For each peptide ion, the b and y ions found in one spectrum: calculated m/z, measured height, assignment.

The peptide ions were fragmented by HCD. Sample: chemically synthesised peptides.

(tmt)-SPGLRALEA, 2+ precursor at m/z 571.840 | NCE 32
826.478; 629 y8,
584.361; 110 b4,
559.320; 30 y5,
527.316; 999 b8++,
471.276; 60 b3,
462.795; 180 b7++,
413.743; 30 y8++,
406.253; 100 b6++,
370.734; 360 b5++,
332.182; 30 y3,
317.202; 699 b1,
219.098; 80 y2

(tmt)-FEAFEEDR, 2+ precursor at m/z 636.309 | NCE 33
1097.499; 559 b7,
982.472; 390 b6,
895.379; 170 y7,
853.429; 500 b5,
766.337; 250 y6,
724.387; 330 b4,
695.299; 70 y5,
577.318; 380 b3,
548.231; 40 y4,
506.281; 330 b2,
419.188; 220 y3,
377.239; 200 b1,
348.153; 10 y5++,
290.146; 719 y2,
175.119; 999 y1

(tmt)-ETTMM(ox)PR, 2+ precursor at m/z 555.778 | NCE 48
692.349; 300 b4,
561.308; 999 b3,
460.260; 529 b2,
359.213; 470 b1,
272.172; 410 y2,
175.119; 529 y1

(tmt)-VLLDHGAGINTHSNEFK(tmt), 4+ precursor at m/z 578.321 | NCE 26
853.462; 380 y5,
807.493; 30 b5,
766.430; 280 y4,
752.391; 999 y12++,
729.407; 80 b12++,
723.881; 350 y11++,
688.362; 430 y10++,
670.434; 749 b4,
660.877; 250 b11++,
659.851; 60 y9++,
652.387; 310 y3,
645.669; 60 b16+++,
610.353; 160 b10++,
603.309; 80 y8++,
596.646; 490 b15+++,
585.959; 60 y14+++,
555.407; 70 b3,
553.632; 210 b14+++,
547.616; 609 y13+++,
546.288; 50 y7++,
523.344; 420 y2,
515.618; 400 b13+++,
496.790; 150 b8++,
495.764; 90 y6++,
486.607; 290 b12+++,
468.279; 350 b7++,
442.323; 40 b2,
432.761; 500 b6++,
427.234; 60 y5++,
404.250; 699 b5++,
376.276; 270 y1,
329.239; 20 b1